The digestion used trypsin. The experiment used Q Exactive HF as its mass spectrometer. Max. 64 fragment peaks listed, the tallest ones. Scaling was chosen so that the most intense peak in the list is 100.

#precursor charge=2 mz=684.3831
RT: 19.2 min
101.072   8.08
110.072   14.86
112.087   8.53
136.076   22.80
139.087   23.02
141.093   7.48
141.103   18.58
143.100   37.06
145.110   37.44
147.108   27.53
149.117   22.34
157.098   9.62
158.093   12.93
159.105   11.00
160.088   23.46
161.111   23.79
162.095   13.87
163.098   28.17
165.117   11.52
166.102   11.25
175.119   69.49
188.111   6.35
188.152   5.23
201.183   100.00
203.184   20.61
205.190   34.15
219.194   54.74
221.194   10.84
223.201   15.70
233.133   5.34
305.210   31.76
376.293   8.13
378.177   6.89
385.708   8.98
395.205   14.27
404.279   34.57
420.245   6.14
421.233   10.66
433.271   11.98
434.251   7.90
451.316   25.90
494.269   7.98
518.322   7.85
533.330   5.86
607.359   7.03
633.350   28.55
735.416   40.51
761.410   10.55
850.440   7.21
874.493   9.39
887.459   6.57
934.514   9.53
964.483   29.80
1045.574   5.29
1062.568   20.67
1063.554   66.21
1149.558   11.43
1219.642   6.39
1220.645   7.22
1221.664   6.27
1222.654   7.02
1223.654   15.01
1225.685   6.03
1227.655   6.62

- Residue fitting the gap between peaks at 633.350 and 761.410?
  The gap is 128.060, which matches glutamine (Q), residue mass 128.059.

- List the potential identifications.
  [+304.2054]-VNDQLVGYR (confidence 0.99)

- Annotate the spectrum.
  imm. Q	101.072
imm. R-17	112.087
imm. Y	136.076
y1-17	158.093
y1	175.119
intact tag	305.210
y3-17	378.177
y3	395.205
b1	404.279
y4	494.269
b2	518.322
y5	607.359
b3	633.350
y6	735.416
b4	761.410
y7	850.440
b5	874.493
y8	964.483